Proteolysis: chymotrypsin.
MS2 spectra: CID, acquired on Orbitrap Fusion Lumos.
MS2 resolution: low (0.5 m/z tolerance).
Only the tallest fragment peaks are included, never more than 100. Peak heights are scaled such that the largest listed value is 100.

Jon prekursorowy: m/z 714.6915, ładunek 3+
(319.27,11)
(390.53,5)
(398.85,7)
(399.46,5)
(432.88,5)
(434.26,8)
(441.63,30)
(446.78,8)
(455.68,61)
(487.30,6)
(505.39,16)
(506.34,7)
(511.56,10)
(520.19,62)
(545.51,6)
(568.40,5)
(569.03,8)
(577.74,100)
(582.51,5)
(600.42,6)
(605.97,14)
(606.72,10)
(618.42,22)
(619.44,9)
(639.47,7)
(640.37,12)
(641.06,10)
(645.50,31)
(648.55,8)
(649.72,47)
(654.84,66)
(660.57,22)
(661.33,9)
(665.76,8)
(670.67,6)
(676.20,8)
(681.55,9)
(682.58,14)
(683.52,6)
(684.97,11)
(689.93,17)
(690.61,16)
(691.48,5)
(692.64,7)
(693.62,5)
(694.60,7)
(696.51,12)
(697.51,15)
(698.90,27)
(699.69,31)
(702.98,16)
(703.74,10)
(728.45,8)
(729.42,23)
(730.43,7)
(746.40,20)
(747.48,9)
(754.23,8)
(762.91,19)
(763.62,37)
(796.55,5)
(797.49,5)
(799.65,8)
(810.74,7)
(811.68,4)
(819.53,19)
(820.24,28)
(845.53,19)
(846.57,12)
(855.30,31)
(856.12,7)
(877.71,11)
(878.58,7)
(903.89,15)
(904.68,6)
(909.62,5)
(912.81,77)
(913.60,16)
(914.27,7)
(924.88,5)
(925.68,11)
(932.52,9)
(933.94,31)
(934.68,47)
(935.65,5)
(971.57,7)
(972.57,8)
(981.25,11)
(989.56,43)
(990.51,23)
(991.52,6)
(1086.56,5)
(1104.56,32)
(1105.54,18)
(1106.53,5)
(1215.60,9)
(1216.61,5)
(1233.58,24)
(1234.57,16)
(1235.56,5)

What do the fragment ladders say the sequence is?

The precursor at m/z 714.6915, charge 3+, has a neutral mass of 2141.053 Da.

y series, read from the C-terminus, starting from water plus a proton (19.018):
y2 319.27: +300.25 = a gap that fits H + Y, or N + W (order open)
y3 434.26: +114.99 = D
y4 505.39: +71.13 = A
y5 618.42: +113.03 = L/I
y6 746.40: +127.98 = K/Q
y7 845.53: +99.13 = V
y8 932.52: +86.99 = S
y9 989.56: +57.04 = G
y10 1104.56: +115.00 = D
y11 1233.58: +129.02 = E
Spacing between the final y ion and MH+: 908.48 = a gap (residues unknown)

With a proton (1.007) as the starting point, the b ladder from the N-terminus reads:
b ion 545.51: +544.50 = a gap (residues unknown)
b ion 682.58: +137.07 = H
b ion 796.55: +113.97 = N
b ion 909.62: +113.07 = L/I

Result: [gap 544.50]HNLEDGSV(K/Q)LAD[gap 300.25], incomplete where a mass is shown. L = Leu or Ile.

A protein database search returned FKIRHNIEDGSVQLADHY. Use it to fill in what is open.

544.50 Da is FKIR, whose residues add up to 544.349.
300.25 Da is HY, whose residues add up to 300.122.
Total: 2141.065 Da calculated, 2141.053 Da from the precursor.

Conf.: near certain
What each peak is:
319.27: y2
434.26: y3
505.39: y4
618.42: y5
746.40: y6
845.53: y7
932.52: y8
989.56: y9
1104.56: y10
1233.58: y11
799.65: y14++
877.71: y15++
933.94: y16++
545.51: b4
682.58: b5
796.55: b6
909.62: b7
455.68: b7++
520.19: b8++
577.74: b9++
605.97: b10++
649.72: b11++
698.90: b12++
762.91: b13++
819.53: b14++
855.30: b15++
912.81: b16++
981.25: b17++
600.42: y5-H2O
729.42: y6-NH3
1086.56: y10-H2O
1215.60: y11-H2O
640.37: b11-H2O++
689.93: b12-H2O++
506.34: y4 isotope
619.44: y5 isotope
683.52: b5 isotope
730.43: y6-NH3 isotope
747.48: y6 isotope
846.57: y7 isotope
990.51: y9 isotope
1105.54: y10 isotope
1234.57: y11 isotope